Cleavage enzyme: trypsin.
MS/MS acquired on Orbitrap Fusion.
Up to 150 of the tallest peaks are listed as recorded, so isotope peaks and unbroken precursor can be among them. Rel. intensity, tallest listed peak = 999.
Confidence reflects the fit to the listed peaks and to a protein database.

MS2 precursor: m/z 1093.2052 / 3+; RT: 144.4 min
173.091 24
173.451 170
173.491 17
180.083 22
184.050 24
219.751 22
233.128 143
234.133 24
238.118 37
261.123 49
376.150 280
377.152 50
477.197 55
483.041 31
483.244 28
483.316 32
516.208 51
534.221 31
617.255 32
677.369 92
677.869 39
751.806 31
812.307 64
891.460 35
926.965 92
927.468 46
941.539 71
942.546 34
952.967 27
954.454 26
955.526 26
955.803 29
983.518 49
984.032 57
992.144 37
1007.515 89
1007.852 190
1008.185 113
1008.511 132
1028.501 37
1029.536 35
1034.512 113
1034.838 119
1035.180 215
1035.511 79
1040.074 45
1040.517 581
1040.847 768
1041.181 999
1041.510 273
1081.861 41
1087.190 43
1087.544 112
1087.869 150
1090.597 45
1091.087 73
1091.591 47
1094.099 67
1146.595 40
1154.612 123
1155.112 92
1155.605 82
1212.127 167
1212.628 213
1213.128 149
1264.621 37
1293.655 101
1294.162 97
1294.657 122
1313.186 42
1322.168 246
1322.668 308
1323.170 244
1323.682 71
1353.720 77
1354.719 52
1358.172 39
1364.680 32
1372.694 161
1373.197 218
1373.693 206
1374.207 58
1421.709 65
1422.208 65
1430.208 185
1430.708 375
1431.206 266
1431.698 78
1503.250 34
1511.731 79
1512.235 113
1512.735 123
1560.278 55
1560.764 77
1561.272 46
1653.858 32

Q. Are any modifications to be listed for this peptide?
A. None.

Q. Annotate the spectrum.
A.
- 1041.181: y27^3 2nd isotope
- 1040.847: y27^3 isotope
- 1040.517: y27^3
- 1430.708: y25^2 isotope
- 1322.668: y23^2 isotope
- 376.150: PYD internal
- 1041.510: y27^3 3rd isotope
- 1431.206: y25^2 2nd isotope
- 1322.168: y23^2
- 1323.170: y23^2 2nd isotope
- 1373.197: y24^2 isotope
- 1212.628: y21^2 isotope
- 1373.693: y24^2 2nd isotope
- 1430.208: y25^2
- 1212.127: y21^2
- 1372.694: y24^2
- 1213.128: y21^2 2nd isotope
- 233.128: PY-CO internal
- 1512.735: y26^2 2nd isotope
- 1154.612: y20^2
- 1294.657: y22^2 2nd isotope
- 1512.235: y26^2 isotope
- 1087.544: p-NH3^3
- 1293.655: y22^2
- 1294.162: y22^2 isotope
- 926.965: y16^2
- 677.369: y11^2
- 1155.112: y20^2 isotope
- 1155.605: y20^2 2nd isotope
- 1511.731: y26^2
- 1431.698: y25^2 3rd isotope
- 1353.720: y11
- 941.539: y8
- 1323.682: y23^2 3rd isotope
- 1422.208: y25-NH3^2 isotope
- 1421.709: y25-NH3^2
- 477.197: TPYD internal
- 1560.278: y27^2
- 1354.719: y11 isotope
- 516.208: b5-H2O
- 377.152: PYD internal isotope
- 261.123: PY internal
- 983.518: y17^2
- 927.468: y16^2 isotope
- 1090.597: y19^2
- 1040.074: y18^2
- 1087.190: p-H2O^3
- 1313.186: y23-H2O^2
- 677.869: y11^2 isotope
- 238.118: b3-H2O
- 891.460: y15^2
- 1503.250: y26-NH3^2
- 942.546: y8 isotope
- 617.255: b6-H2O
- 534.221: b5
- 234.133: PY-CO internal isotope

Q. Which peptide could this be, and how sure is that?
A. GTPYDTGYDQTLLAEIADHFQPIRDEALK (confidence 0.99)